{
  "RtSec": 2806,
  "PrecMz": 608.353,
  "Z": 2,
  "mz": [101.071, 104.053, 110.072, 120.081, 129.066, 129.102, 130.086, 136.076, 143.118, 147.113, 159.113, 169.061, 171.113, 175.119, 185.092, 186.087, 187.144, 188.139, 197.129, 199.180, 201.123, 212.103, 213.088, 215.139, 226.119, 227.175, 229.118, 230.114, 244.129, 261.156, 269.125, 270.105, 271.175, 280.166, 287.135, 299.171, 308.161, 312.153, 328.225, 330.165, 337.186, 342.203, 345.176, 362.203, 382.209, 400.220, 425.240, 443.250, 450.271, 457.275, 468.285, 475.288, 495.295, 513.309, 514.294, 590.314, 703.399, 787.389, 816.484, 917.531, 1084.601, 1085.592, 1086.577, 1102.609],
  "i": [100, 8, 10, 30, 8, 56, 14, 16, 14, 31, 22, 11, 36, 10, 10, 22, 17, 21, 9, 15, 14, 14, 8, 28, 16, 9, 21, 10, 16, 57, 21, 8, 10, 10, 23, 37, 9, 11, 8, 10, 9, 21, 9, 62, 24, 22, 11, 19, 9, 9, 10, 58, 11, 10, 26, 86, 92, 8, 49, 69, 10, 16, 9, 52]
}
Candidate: IGQTLIDLTNK
ID confidence: 99%
Theoretical neutral mass: 1214.6871 Da | Matched intensity: 82% | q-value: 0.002 | Order not fixed by the main ion series: none
Peak labels:
y1: 147.11
y2: 261.16
y3: 362.20
y4: 475.29
y5: 590.31
y6: 703.40
y7: 816.48
y8: 917.53
y10: 1102.61
b2: 171.11
b3: 299.17
b4: 400.22
y1-H2O: 129.10
y1-NH3: 130.09
y2-NH3: 244.13
y3-NH3: 345.18
y4-H2O: 457.28
y9-H2O(2+): 514.29
y10-H2O: 1084.60
y10-NH3: 1085.59
b4-H2O: 382.21
b5-H2O: 495.30
a2: 143.12
a3: 271.18
GQ internal: 186.09
TL-CO internal: 187.14
TL-H2O internal: 197.13
LI-CO internal: 199.18
ID-CO internal: 201.12
QT-H2O internal: 212.10
TL internal: 215.14
LI internal: 227.18
ID internal: 229.12
QT internal: 230.11
GQT-H2O internal: 269.13
GQT internal: 287.14
DLT-H2O internal: 312.15
TLI internal: 328.23
DLT internal: 330.17
LID internal: 342.20
TLID internal: 443.25
immonium Q: 101.07

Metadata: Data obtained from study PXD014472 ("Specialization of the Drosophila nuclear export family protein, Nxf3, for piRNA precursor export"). Taxon: Drosophila melanogaster. Ovaries from about 100 w1118 flies lysed in RIPA buffer, Nxf3 immunoprecipitated with an antibody on protein A/G magnetic beads, trypsin-digested on beads, analysed on a Q Exactive HF and searched with SequestHT in Proteome Discoverer 2.2. Digested with trypsin. MS/MS on Q Exactive HF, fragmentation by HCD.